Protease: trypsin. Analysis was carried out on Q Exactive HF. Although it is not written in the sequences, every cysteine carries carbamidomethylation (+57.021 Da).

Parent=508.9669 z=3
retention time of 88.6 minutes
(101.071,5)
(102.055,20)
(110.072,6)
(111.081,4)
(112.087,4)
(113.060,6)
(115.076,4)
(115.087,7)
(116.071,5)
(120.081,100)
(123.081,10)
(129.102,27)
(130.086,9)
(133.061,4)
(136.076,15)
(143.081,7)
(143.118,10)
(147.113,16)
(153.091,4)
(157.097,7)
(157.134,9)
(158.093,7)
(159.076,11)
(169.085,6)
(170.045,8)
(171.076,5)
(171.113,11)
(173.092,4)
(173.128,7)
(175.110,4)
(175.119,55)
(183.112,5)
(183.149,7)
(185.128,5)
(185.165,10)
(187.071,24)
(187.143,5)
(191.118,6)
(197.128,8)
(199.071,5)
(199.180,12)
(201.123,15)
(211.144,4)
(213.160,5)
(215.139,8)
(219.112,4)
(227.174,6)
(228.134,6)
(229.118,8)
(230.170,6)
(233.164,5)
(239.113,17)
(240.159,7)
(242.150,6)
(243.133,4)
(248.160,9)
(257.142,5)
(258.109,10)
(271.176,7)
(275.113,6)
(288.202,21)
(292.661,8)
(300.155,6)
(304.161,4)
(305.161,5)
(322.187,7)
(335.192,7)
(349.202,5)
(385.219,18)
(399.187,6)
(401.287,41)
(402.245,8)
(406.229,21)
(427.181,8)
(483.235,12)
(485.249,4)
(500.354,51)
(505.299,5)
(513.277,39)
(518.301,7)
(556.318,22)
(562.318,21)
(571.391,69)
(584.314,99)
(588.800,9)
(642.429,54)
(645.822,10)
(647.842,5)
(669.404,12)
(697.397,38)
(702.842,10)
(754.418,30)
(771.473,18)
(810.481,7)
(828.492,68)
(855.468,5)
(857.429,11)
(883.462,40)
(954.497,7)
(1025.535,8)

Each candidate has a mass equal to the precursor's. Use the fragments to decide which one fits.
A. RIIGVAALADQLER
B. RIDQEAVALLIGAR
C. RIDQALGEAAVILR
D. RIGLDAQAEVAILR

C - RIDQALGEAAVILR.

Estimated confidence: 0.99
Matched peaks:
mz,ion
101.071,immonium Q
102.055,immonium E
112.087,immonium R-NH3
115.087,int AA-CO
143.081,int AA
143.118,int LG-CO
157.134,int AL-CO
158.093,y1-NH3
159.076,int GE-CO
171.113,int LG
175.119,y1
185.128,int AL
185.165,int VI-CO
187.071,int GE
199.180,int IL-CO
201.123,int ID-CO
213.160,int VI
227.174,int IL
229.118,int ID
242.150,int ALG
257.142,b4++
258.109,int GEA
271.176,y2-NH3
288.202,y2
292.661,b5++
300.155,int LGE
349.202,b6++
385.219,b3
401.287,y3
500.354,y4
513.277,b4
556.318,a5
571.391,y5
584.314,b5
642.429,y6
669.404,a6
697.397,b6
754.418,b7
771.473,y7
810.481,y8-H2O
828.492,y8
855.468,a8
883.462,b8
954.497,b9
1025.535,b10